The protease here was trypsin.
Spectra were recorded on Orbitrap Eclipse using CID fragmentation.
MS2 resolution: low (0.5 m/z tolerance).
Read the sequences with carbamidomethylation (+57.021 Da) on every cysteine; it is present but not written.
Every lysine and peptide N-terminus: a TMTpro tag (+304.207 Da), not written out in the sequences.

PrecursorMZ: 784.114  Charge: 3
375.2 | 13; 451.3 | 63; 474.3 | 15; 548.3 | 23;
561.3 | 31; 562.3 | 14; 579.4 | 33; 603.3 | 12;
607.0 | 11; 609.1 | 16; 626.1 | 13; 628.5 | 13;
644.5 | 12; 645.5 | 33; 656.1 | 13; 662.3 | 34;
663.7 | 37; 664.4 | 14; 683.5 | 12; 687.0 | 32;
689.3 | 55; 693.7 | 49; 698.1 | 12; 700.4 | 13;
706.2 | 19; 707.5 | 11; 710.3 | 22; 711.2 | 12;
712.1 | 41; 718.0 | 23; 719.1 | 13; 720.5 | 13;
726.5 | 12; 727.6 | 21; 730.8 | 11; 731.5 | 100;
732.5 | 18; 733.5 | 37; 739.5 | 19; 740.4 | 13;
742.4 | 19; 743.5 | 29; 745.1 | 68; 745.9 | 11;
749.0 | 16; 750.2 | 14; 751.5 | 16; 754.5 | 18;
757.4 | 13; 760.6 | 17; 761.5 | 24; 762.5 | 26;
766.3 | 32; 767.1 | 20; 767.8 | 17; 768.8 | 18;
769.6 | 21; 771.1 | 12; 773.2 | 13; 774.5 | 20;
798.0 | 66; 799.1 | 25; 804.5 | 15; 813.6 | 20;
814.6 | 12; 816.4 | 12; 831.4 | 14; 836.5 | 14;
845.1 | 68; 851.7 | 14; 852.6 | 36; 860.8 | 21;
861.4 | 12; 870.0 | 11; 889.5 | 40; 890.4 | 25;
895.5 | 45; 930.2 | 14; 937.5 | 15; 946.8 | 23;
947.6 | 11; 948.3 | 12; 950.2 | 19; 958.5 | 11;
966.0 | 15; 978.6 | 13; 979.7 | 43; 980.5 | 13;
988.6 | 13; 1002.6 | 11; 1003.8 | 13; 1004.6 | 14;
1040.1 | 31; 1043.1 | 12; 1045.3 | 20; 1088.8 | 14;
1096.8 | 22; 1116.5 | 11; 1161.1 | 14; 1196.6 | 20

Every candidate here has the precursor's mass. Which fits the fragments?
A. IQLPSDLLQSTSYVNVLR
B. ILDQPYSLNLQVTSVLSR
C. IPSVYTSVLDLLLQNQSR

ILDQPYSLNLQVTSVLSR, labeled B. How many b and y ions match? 3 for A, 11 for B and 4 for C.

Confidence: 99%
Fragment annotation:
y3	375.2
y4	474.3
y5	561.3
y5 M+1	562.3
y6	662.3
b10^2	731.5
y7	761.5
b4	774.5
b12^2	845.1
y8	889.5
y8 M+1	890.4
b13^2	895.5
b15-H2O^2	979.7
b15^2	988.6
y9	1002.6
b16^2	1045.3
b17^2	1088.8
y10	1116.5